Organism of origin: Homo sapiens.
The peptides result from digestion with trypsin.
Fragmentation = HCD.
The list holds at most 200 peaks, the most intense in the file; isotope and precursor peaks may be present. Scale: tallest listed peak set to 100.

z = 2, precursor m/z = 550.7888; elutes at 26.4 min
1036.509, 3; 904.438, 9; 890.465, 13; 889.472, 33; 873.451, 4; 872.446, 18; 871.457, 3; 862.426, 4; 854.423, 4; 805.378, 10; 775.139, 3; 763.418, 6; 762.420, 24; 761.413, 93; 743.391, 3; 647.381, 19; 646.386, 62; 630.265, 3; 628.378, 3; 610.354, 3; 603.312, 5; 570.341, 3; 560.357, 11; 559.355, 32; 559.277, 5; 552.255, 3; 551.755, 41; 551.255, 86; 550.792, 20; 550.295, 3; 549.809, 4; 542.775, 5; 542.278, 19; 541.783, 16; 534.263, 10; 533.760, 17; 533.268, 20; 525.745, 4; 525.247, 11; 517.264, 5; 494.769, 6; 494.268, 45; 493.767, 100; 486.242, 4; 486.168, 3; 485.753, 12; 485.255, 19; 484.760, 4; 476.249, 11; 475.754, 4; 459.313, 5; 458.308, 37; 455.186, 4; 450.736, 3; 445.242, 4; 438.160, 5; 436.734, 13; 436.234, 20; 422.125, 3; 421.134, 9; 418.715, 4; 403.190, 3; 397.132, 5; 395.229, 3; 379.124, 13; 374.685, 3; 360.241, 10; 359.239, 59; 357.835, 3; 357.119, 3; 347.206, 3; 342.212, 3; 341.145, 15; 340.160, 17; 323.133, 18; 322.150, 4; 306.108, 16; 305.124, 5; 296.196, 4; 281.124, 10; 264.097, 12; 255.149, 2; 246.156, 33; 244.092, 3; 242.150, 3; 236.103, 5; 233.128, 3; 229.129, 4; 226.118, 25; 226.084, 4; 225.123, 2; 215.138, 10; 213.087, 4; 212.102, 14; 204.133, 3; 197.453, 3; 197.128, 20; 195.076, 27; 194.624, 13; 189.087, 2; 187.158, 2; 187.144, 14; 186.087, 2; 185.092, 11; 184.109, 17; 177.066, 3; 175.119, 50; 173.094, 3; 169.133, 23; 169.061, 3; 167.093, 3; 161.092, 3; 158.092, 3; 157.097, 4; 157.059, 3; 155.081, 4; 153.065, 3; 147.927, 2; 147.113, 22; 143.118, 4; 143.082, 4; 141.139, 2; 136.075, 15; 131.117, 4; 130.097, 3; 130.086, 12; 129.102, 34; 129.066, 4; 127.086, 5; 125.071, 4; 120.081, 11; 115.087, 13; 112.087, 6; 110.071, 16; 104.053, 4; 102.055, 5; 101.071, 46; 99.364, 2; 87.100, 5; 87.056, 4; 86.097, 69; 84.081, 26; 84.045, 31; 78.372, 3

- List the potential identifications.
  NPQN[+0.9840]STVLAR (firm)

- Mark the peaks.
  imm. Q-NH3 (84.045) | imm. L/I (86.097) | a1 (87.056) | imm. L/I+i (87.100) | imm. Q (101.071) | imm. R-NH3 (112.087) | y1-NH3 (158.092) | int. ST-CO (161.092) | y1 (175.119) | a2 (184.109) | int. ST (189.087) | b2-NH3 (195.076) | b2 (212.102) | int. PQ (226.118) | y2-NH3 (229.129) | int. QN[+0.9840] (244.092) | y2 (246.156) | b3-H2O (322.150) | b3-NH3 (323.133) | b3 (340.160) | int. PQN[+0.9840] (341.145) | y3-NH3 (342.212) | y3 (359.239) | y3+i (360.241) | y8-H2O²⁺ (436.234) | y8-H2O²⁺+i (436.734) | b4-NH3 (438.160) | y8²⁺ (445.242) | b4 (455.186) | y4 (458.308) | y4+i (459.313) | y9-H2O²⁺ (484.760) | y9-NH3²⁺ (485.255) | y9-NH3²⁺+i (485.753) | y9²⁺ (493.767) | y9²⁺+i (494.268) | y9²⁺+2i (494.769) | precursor-H2O²⁺ (541.783) | precursor-NH3²⁺ (542.278) | precursor-NH3²⁺+i (542.775) | y5 (559.355) | y5+i (560.357) | y6-H2O (628.378) | y6 (646.386) | y7 (761.413) | y7+i (762.420) | y7+2i (763.418) | y8-H2O (871.457) | y8-NH3 (872.446) | y8-NH3+i (873.451) | y8 (889.472)

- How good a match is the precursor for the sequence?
  With a calculated m/z of 550.7884, the error comes to +0.8 ppm.